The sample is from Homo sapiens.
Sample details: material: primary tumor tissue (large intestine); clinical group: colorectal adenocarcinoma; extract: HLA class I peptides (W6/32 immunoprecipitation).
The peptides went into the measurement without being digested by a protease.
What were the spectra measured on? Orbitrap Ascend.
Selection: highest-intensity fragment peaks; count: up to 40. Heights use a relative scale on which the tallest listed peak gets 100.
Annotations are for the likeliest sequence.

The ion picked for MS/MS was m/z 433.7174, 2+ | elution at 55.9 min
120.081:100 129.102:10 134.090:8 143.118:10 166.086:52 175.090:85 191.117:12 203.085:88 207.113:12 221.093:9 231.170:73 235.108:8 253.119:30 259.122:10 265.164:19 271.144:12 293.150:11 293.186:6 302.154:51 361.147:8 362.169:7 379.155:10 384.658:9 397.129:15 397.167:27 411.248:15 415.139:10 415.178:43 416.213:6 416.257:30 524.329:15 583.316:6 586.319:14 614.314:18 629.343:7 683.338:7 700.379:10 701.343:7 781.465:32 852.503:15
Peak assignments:
166.086 → y1
253.119 → y2
614.314 → b6
701.343 → b7
235.108 → y2-H2O
683.338 → b7-H2O
586.319 → a6
120.081 → F immonium
Likeliest peptide: KADEGISF (prob. 65%); else QVSEGLSF (prob. 10%); else ADSLGGLSF (prob. 10%)
More than one peptide fits the precursor and some of the fragments.